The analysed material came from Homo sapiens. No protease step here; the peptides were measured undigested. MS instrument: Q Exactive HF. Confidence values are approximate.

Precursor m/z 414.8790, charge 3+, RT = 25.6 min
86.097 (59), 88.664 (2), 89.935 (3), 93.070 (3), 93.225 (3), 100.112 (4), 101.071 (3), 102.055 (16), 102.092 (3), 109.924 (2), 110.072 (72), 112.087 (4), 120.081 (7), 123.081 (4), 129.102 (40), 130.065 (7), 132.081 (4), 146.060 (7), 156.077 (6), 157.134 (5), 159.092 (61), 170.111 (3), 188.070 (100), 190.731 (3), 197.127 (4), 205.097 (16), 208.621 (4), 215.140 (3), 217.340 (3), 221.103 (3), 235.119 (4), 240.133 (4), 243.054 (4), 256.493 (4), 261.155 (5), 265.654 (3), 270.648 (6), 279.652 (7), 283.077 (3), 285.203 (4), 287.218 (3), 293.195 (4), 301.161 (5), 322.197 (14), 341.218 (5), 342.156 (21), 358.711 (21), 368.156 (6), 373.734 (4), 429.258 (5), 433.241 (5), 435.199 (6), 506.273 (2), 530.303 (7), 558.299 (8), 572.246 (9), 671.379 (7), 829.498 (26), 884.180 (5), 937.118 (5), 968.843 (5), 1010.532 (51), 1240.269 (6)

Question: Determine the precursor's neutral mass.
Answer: That works out to 1241.615 Da: (m/z − 1.00728) × 3.

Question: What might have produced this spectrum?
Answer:
  GSRKEITEHW (confidence 99%)

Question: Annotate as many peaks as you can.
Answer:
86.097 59 immonium L/I
88.664 2 unassigned
89.935 3 unassigned
93.070 3 unassigned
93.225 3 unassigned
100.112 4 unassigned
101.071 3 unassigned
102.055 16 immonium E
102.092 3 unassigned
109.924 2 unassigned
110.072 72 immonium H
112.087 4 immonium R-NH3
120.081 7 unassigned
123.081 4 unassigned
129.102 40 unassigned
130.065 7 unassigned
132.081 4 unassigned
146.060 7 unassigned
156.077 6 unassigned
157.134 5 unassigned
159.092 61 immonium W
170.111 3 unassigned
188.070 100 unassigned
190.731 3 unassigned
197.127 4 unassigned
205.097 16 y1
208.621 4 unassigned
215.140 3 unassigned
217.340 3 unassigned
221.103 3 unassigned
235.119 4 unassigned
240.133 4 unassigned
243.054 4 unassigned
256.493 4 unassigned
261.155 5 unassigned
265.654 3 unassigned
270.648 6 b5-H2O++
279.652 7 b5++
283.077 3 unassigned
285.203 4 unassigned
287.218 3 unassigned
293.195 4 unassigned
301.161 5 b3
322.197 14 unassigned
341.218 5 unassigned
342.156 21 y2
358.711 21 unassigned
368.156 6 internal-TEH
373.734 4 unassigned
429.258 5 b4
433.241 5 unassigned
435.199 6 unassigned
506.273 2 unassigned
530.303 7 a5
558.299 8 b5
572.246 9 y4
671.379 7 b6
829.498 26 unassigned
884.180 5 unassigned
937.118 5 unassigned
968.843 5 unassigned
1010.532 51 unassigned
1240.269 6 unassigned

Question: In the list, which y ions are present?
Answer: y1, y2 and y4.

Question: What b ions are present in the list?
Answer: b3, b4, b5 and b6.

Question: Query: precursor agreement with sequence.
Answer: A theoretical m/z of 414.8790 puts the error at -0.1 ppm.